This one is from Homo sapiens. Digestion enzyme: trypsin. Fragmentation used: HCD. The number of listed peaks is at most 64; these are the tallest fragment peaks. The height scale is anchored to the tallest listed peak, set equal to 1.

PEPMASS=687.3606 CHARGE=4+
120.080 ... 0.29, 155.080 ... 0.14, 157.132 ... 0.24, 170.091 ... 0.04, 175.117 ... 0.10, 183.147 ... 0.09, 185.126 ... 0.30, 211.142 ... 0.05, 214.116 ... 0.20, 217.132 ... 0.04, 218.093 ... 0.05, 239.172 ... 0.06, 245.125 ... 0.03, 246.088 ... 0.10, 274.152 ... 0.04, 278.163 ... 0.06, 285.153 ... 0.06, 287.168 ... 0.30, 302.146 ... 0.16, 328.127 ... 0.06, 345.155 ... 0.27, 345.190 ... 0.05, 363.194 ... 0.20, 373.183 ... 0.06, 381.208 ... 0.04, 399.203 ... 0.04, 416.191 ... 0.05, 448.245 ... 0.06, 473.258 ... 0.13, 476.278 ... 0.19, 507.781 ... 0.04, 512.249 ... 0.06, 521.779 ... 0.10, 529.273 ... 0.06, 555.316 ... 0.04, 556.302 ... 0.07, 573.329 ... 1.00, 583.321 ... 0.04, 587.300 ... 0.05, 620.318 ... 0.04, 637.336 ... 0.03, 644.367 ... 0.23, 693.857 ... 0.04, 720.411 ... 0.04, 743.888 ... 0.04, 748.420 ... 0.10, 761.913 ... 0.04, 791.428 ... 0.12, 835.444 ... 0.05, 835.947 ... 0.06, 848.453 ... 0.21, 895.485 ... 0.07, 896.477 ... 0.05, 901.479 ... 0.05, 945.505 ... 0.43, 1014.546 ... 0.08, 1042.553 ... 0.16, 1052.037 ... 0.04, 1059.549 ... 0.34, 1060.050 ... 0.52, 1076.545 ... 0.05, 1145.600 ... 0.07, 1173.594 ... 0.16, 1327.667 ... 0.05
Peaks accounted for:
175.117: y1 +R
363.194: y3 +TS
476.278: y4 +L
573.329: y5 +P
287.168: y5²⁺
644.367: y6 +A
791.428: y7 +F
848.453: y8 +G
945.505: y9 +P
473.258: y9²⁺
1076.545: y10 +M
1059.549: y18²⁺
185.126: b2 +LA
529.273: b5 +VNM
761.913: b13²⁺
835.444: b14²⁺ +F
245.125: y2-NH3
555.316: y5-H2O
556.302: y5-NH3
278.163: y5-H2O²⁺
381.208: b4-NH3
512.249: b5-NH3
157.132: a2
155.080: int. PG
183.147: int. PL-CO
211.142: int. PL
214.116: int. VN
218.093: int. NM-CO
246.088: int. NM
285.153: int. AVN
302.146: int. PGF
345.155: int. VNM
373.183: int. PGFA
416.191: int. AVNM
583.321: int. PGFAPL
748.420: int. PFPRLH
120.080: Imm-F
835.947: b14²⁺ iso1
1060.050: y18²⁺ iso1
Candidate: LAVNMVPFPRLHFFMPGFAPLTSR via the M+1 peak
Assignment confidence: 90%
Other candidates: nothing close
PTMs: none
Theoretical neutral mass: 2744.4447 Da
Intensity explained: 81%
Neutral mass: 2745.413 Da (M+1 peak)
Residues the ladder does not order: L1-A2, V3-M5, P7-F13, T22-S23